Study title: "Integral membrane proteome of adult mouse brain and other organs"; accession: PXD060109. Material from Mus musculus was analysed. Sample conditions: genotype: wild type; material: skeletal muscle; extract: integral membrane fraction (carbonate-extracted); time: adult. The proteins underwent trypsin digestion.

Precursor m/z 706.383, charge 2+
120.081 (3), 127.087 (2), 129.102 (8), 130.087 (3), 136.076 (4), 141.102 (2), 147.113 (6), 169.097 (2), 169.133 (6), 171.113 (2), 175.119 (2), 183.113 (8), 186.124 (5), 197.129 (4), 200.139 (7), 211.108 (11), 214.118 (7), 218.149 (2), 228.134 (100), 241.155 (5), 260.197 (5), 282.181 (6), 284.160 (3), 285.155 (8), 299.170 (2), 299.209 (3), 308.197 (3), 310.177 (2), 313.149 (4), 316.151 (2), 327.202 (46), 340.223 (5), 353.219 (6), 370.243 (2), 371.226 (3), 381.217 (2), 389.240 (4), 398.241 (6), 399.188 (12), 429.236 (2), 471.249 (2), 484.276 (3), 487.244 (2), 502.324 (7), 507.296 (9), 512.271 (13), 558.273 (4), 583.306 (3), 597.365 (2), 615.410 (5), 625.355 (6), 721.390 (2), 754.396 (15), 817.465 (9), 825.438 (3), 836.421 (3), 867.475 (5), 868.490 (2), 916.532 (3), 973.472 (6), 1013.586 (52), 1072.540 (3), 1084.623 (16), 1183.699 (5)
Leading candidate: (fo)-VLVVHDGFEGLAK
Certainty: about even, 40%
Neutral mass: 1410.751 Da
Labelled peaks: 120.081 immonium F, 129.102 y(1)-H2O, 130.087 y(1)-NH3, 147.113 y(1), 200.139 y(2)-H2O, 218.149 y(2), 241.155 b(2), 340.223 b(3), 370.243 y(4)-H2O, 371.226 y(4)-NH3, 487.244 y(9)++, 721.390 y(7), 836.421 y(8), 973.472 y(9), 1072.540 y(10)